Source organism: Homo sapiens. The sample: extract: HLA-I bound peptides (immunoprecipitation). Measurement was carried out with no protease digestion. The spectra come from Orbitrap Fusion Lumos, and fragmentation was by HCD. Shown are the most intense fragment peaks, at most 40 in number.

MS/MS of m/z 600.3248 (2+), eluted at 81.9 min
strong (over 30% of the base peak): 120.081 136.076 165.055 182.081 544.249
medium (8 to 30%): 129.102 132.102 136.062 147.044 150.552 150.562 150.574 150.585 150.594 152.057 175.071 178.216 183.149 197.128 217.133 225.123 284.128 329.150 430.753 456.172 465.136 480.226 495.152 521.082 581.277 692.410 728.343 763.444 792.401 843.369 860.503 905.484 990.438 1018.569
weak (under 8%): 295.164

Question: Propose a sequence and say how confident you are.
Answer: (pyro)-QLDPAQRLLY - very high

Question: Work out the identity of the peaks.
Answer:
y1	182.081
y2	295.164
y5	692.410
y6	763.444
y7	860.503
y7^2+	430.753
b2	225.123
b7	792.401
b8	905.484
b9	1018.569
a2	197.128
immonium Y	136.076
Probably co-isolated: LPFDFTWKM(ox)/2 at m/z 600.79, with y3 480.226, y4 581.277, y5 728.343, y6 843.369, y7 990.438